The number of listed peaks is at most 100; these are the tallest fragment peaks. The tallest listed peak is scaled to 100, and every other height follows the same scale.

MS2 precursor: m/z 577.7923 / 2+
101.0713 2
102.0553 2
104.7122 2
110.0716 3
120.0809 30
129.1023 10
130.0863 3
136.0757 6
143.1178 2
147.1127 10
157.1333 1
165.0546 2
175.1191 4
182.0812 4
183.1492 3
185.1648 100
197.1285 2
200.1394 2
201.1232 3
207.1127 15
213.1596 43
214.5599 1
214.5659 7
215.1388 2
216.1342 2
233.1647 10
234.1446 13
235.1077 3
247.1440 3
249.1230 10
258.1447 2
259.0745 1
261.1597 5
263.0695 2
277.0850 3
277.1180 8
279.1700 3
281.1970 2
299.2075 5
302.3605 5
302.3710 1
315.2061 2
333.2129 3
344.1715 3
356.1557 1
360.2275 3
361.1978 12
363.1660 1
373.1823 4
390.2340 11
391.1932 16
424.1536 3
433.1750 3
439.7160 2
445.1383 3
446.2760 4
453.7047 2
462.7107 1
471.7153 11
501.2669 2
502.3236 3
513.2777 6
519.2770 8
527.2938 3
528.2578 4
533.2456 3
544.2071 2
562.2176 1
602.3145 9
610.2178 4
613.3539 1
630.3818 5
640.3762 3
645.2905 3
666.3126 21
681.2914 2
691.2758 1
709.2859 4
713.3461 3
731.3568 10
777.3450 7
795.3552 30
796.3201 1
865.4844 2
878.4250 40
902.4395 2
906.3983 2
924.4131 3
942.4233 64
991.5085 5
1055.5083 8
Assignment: VLFEM(+15.99)EGVSK
Match confidence: 0.99
Not ruled out: none found
Formula: C51H83N11O17S | Precursor mass error: +1.0 ppm | Share of listed intensity explained: 73% | Backbone bonds with an ion: 9 of 9 | Measured neutral mass: 1153.570 Da
Assignments: 185.1648 [a2], 942.4233 [y8], 213.1596 [b2], 878.4250 [y8-CH4SO], 795.3552 [y7], 120.0809 [imm(F)], 666.3126 [y6], 234.1446 [y2], 390.2340 [y4], 471.7153 [y8^2+], 129.1023 [y1-H2O], 147.1127 [y1], 731.3568 [y7-CH4SO], 233.1647 [internal LF-CO], 249.1230 [internal FE-CO], 602.3145 [y6-CH4SO], 519.2770 [y5], 277.1180 [internal FE], 1055.5083 [y9], 777.3450 [y7-H2O], 991.5085 [y9-CH4SO], 261.1597 [internal LF], 528.2578 [y9^2+], 130.0863 [y1-NH3], 277.0850 [internal EM(+15.99)], 424.1536 [internal FEM(+15.99)], 333.2129 [y3], 433.1750 [internal M(+15.99)EGV], 924.4131 [y8-H2O], 360.2275 [b3], 216.1342 [y2-H2O], 439.7160 [y8-CH4SO^2+], 315.2061 [y3-H2O], 102.0553 [imm(E)], 501.2669 [y5-H2O], 259.0745 [internal EM(+15.99)-H2O], 462.7107 [y8-H2O^2+]

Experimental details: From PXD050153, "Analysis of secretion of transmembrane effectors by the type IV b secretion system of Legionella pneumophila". The origin of the sample is Legionella pneumophila. The proteins were cleaved with trypsin. Peptides were fragmented with HCD and the spectra were recorded on Q Exactive.